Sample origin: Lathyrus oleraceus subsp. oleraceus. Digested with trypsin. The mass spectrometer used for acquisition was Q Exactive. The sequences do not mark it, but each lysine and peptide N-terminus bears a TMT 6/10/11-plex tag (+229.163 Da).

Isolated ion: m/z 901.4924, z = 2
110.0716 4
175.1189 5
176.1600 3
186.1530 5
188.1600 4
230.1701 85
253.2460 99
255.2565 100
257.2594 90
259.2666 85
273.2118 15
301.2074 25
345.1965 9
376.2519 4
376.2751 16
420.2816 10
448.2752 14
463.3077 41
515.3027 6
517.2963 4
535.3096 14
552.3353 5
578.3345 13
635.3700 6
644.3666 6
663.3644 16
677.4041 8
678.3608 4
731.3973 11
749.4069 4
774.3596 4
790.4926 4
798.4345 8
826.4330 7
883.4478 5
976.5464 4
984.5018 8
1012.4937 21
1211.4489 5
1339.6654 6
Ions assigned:
m/z 376.28: y1 +K
m/z 463.31: y2 +S
m/z 578.33: y3 +D
m/z 677.40: y4 +V
m/z 790.49: y5 +I
m/z 976.55: y7 +GE
m/z 301.21: b1 +A
m/z 448.28: b2 +F
m/z 535.31: b3 +S
m/z 663.36: b4 +Q
m/z 826.43: b5 +Y
m/z 883.45: b6 +G
m/z 1012.49: b7 +E
m/z 1339.67: b10 +IVD
m/z 517.30: b3-H2O
m/z 273.21: a1
m/z 420.28: a2
m/z 635.37: a4
m/z 798.43: a5
m/z 984.50: a7
m/z 230.17: cleaved tag
Proposed sequence: AFSQYGEIVDSK (99%)
PTMs: only the fixed ones
Molecular formula: C76[13C]8H130N16[15N]2O25
Monoisotopic mass: 1800.9664 Da
Precursor error: +2.2 ppm
Backbone bonds with an ion: 11 of 11
Source protein: RRM domain-containing protein (KIW84_074274, A0A9D5A092)
Position in protein: 27-38